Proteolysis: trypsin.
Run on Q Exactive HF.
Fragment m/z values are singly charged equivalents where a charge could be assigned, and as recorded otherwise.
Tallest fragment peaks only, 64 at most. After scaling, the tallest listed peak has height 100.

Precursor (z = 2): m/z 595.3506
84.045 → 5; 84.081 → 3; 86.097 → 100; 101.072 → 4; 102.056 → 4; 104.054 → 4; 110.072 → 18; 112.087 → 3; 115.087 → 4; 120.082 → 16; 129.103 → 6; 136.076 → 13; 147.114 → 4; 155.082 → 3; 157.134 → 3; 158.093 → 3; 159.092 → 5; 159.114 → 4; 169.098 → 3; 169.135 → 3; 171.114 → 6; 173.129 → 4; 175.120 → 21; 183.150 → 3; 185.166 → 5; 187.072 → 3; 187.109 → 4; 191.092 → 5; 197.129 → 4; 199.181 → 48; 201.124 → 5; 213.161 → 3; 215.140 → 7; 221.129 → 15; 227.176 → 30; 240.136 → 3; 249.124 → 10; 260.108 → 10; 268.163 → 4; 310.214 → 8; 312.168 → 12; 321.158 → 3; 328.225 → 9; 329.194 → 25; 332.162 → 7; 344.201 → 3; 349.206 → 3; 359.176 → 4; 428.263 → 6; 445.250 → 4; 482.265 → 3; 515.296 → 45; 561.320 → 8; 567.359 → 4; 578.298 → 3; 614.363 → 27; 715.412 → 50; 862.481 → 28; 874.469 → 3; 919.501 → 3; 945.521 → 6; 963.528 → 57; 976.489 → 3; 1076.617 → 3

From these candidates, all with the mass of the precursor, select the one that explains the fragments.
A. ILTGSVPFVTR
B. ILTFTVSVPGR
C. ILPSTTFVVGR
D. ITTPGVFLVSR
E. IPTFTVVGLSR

Pick B, ILTFTVSVPGR.

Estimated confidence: firm, 99%
Labelled peaks:
86.10 → immonium L/I
112.09 → immonium R-NH3
120.08 → immonium F
155.08 → int PG
158.09 → y1-NH3
159.11 → int VS-CO
169.10 → int VS-H2O
169.14 → int VP-CO
173.13 → int TV-CO
175.12 → y1
187.11 → int VS
197.13 → int VP
199.18 → a2
201.12 → int TV
215.14 → int LT
221.13 → int TF-CO
227.18 → b2
249.12 → int TF
310.21 → b3-H2O
312.17 → y3-NH3
328.23 → b3
329.19 → y3
349.21 → y7-H2O++
428.26 → y4
482.27 → y9++
515.30 → y5
614.36 → y6
715.41 → y7
862.48 → y8
945.52 → y9-H2O
963.53 → y9
1076.62 → y10